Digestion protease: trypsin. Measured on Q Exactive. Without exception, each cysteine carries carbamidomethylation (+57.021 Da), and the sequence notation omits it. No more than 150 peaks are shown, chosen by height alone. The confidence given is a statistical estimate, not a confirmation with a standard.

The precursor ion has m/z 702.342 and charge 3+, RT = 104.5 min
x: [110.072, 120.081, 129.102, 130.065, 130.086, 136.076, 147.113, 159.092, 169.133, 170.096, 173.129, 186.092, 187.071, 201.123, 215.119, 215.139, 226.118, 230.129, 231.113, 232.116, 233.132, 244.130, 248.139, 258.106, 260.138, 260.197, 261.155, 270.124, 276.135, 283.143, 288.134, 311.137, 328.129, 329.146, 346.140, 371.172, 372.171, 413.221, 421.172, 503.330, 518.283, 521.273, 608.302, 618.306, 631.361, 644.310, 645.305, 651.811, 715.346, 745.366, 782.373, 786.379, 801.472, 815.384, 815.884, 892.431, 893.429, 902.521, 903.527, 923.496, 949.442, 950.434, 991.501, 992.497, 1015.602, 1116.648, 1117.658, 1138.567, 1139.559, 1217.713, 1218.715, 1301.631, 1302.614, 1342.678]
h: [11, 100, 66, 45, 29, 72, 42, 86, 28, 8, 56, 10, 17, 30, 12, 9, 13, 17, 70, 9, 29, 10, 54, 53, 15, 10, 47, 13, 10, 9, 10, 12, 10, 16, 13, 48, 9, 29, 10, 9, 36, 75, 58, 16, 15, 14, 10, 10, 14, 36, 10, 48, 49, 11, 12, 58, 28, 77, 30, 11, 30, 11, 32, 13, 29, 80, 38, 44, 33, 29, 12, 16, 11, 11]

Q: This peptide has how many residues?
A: 18 amino acid residues.

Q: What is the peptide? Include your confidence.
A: QFSIADAAYFVFHSPYNK, confident

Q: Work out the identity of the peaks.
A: Imm-H = 110.072; Imm-F = 120.081; y1-H2O = 129.102; y1-NH3 = 130.086; Imm-Y = 136.076; y1 = 147.113; internal-SI-CO = 173.129; internal-AD = 187.071; internal-SI = 201.123; y2-NH3 = 244.130; a2 = 248.139; internal-ADA = 258.106; y2 = 261.155; b2 = 276.135; internal-YF-CO = 283.143; internal-YF = 311.137; internal-ADAA = 329.146; b3-NH3 = 346.140; internal-DAAY = 421.172; y4 = 521.273; y5 = 608.302; b6-H2O = 644.310; b7-H2O = 715.346; y6 = 745.366; b8-H2O = 786.379; y14++ = 815.384; y14++ M+1 = 815.884; y7 = 892.431; y7 M+1 = 893.429; b9-H2O = 949.442; y8 = 991.501; y8 M+1 = 992.497; y9 = 1138.567; y10 = 1301.631
Looks chimeric with: WTTLTGLIEELK (2+), giving y2 = 260.197; b2 = 288.134; y4 = 518.283; y7 = 801.472; y8 = 902.521; y9 = 1015.602; y10 = 1116.648